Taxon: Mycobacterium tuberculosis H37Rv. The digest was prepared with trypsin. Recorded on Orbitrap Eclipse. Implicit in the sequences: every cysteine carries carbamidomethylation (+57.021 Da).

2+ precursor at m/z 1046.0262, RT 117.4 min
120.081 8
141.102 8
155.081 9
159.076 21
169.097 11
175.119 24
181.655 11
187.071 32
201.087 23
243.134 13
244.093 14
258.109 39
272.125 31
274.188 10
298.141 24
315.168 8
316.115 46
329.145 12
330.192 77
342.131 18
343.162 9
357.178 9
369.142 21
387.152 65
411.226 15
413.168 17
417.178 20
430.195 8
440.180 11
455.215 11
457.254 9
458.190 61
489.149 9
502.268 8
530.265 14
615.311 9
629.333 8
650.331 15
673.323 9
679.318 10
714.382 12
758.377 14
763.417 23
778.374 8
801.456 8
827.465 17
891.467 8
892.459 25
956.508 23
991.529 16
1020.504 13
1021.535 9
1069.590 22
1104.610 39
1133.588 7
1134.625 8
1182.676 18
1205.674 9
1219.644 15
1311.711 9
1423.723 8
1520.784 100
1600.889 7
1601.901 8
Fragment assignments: 175.119 [y(1)]; 650.331 [y(5)]; 763.417 [y(6)]; 892.459 [y(7)]; 991.529 [y(8)]; 1104.610 [y(9)]; 1219.644 [y(10)]; 1423.723 [y(12)]; 1520.784 [y(13)]; 187.071 [b(2)]; 316.115 [b(3)]; 387.152 [b(4)]; 458.190 [b(5)]; 369.142 [b(4)-H2O]; 440.180 [b(5)-H2O]; 159.076 [a(2)]; 430.195 [a(5)]; 155.081 [internal PG]; 201.087 [internal AE]; 243.134 [internal EI]; 272.125 [internal AEA]; 343.162 [internal AEAA]; 417.178 [internal PGFD]; 530.265 [internal PGFDL]; 629.333 [internal PGFDLV]; 120.081 [Imm-F]
Candidates:
- DAEAAIPGFDLVEITTCLR, probability 99%
Monoisotopic mass: 2090.0354 Da | Explained intensity: 55% | Bonds covered: 13 of 18 | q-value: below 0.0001 | Protein: CinA-like protein (cinA, P9WPE3) | Taxon: Mycobacterium tuberculosis | Measured neutral mass: 2090.038 Da | Order taken from the database: D1-A2, G8-F9, T15-L18
Looks chimeric with: ADAVDDEELLELVEM[+15.9949]EVR, charge 2, m/z 1046.00; its peaks: 258.109 [b(3)]; 274.188 [y(2)]; 357.178 [b(4)]; 778.374 [y(6)]; 891.467 [y(7)]; 1020.504 [y(8)]; 1133.588 [y(9)]